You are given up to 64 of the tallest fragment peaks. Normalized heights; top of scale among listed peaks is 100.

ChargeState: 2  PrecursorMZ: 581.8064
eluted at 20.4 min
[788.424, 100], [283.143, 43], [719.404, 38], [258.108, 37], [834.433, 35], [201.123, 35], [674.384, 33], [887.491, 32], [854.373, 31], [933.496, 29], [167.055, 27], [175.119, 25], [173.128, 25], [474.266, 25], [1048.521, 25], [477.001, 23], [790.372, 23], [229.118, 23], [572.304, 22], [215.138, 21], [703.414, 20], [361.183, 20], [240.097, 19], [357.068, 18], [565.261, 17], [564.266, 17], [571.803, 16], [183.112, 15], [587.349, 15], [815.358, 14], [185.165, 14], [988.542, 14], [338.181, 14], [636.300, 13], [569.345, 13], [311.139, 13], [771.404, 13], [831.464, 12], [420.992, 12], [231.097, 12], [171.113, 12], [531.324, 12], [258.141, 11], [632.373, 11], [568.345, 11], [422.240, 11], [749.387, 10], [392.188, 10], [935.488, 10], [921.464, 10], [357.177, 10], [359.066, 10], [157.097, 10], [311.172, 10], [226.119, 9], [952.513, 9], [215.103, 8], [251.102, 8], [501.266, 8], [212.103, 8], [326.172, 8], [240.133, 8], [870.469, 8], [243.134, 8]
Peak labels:
y1 +R: 175.12
y3 +GE: 361.18
y4 +I: 474.27
y5 +I: 587.35
y6 +S: 674.38
y7 +N: 788.42
y8 +V: 887.49
y9 +T: 988.54
y5-H2O: 569.35
y7-NH3: 771.40
y8-NH3: 870.47
b3-H2O: 258.11
b4-H2O: 357.18
Assignment: SSTVNSIIGER, probability 0.75; SSTVNSILGER, probability 0.25
Observed mass: 1161.598 Da

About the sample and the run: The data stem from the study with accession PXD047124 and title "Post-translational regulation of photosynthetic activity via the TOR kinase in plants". The sample originates from Nicotiana benthamiana. Sample conditions: material: leaf; treatment: biotin labelling; time: 30 min; extract: streptavidin enrichment of biotinylated proteins. The digesting enzyme was trypsin. Instrument = Q Exactive; fragmentation = HCD.